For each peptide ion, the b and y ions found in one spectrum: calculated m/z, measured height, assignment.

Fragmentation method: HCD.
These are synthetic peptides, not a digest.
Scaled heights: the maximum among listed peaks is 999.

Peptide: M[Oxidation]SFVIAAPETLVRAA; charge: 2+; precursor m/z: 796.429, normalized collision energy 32
161.092 2 y2
235.075 702 b2
317.193 67 y3
382.143 999 b3
416.262 40 y4
428.748 25 y8++
464.267 4 y9++
481.212 401 b4
529.346 28 y5
594.296 57 b5
630.393 93 y6
665.333 38 b6
736.370 19 b7
759.436 16 y7
856.489 775 y8
927.526 440 y9
998.563 756 y10
1111.647 606 y11
1210.715 258 y12
1357.784 60 y13
1444.816 17 y14

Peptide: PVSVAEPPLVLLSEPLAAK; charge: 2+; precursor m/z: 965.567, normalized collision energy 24
147.113 15 y1
197.128 77 b2
218.150 24 y2
284.160 141 b3
289.187 21 y3
383.229 131 b4
454.266 175 b5
499.324 104 y5
583.309 763 b6
628.366 25 y6
674.416 306 y13++
680.361 50 b7
715.398 53 y7
828.483 42 y8
867.506 20 y17++
890.498 19 b9
941.567 70 y9
989.567 36 b10
1040.635 27 y10
1215.735 17 b12
1250.772 81 y12
1347.825 999 y13
1431.809 20 b14
1476.867 137 y14
1547.904 134 y15
1646.973 19 y16
1734.005 25 y17

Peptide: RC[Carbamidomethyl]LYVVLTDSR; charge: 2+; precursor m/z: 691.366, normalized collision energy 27
175.119 35 y1
262.151 999 y2
317.139 9 b2
377.178 8 y3
396.215 6 b6++
430.223 10 b3
452.757 6 b7++
503.281 8 b8++
591.310 9 y5
791.423 40 b6
904.507 39 b7
952.510 15 y8
1005.555 20 b8
1065.594 17 y9
1120.582 649 b9
1207.614 22 b10
1225.625 47 y10

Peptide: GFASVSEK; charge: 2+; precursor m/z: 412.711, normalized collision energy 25
147.113 42 y1
205.097 427 b2
276.134 77 b3
276.155 16 y2
310.666 31 y6++
363.187 155 y3
384.200 22 y7++
462.256 102 y4
549.288 411 y5
620.325 999 y6

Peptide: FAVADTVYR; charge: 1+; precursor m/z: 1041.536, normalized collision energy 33
175.119 368 y1
219.113 192 b2
318.181 171 b3
338.182 97 y2
389.218 52 b4
437.251 69 y3
504.245 107 b5
538.298 999 y4
605.293 140 b6
653.325 49 y5
704.361 27 b7
724.362 27 y6
894.468 34 y8

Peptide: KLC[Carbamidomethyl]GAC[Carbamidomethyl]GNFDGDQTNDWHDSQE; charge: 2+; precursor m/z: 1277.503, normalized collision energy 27
402.217 136 b3
530.276 192 b5
615.237 581 y5
690.306 152 b6
747.328 55 b7
801.316 588 y6
861.371 157 b8
916.343 213 y7
1008.439 140 b9
1030.386 177 y8
1038.918 508 b18++
1096.431 999 b19++
1123.466 757 b10
1131.434 219 y9
1139.948 271 b20++
1156.914 150 y20++
1203.977 530 b21++
1213.456 145 y21++
1259.492 293 y10
1295.514 227 b12
1431.541 244 y12

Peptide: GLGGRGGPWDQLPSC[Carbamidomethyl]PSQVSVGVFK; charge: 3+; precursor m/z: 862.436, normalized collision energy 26
147.113 146 y1
171.113 76 b2
228.134 70 b3
294.181 116 y2
450.271 112 y4
477.233 214 b10++
524.295 91 y10++
541.262 356 b11++
555.300 68 b7
597.804 230 b12++
604.311 195 y11++
636.372 120 y6
696.353 999 y13++
752.895 78 y14++
838.432 80 b9
953.459 243 b10
1047.583 615 y10
1068.518 78 b21++
1081.517 385 b11
1179.587 80 y22++
1194.601 894 b12
1207.614 147 y11
1208.097 104 y23++
1294.646 181 y12
1378.686 77 b14
1391.699 954 y13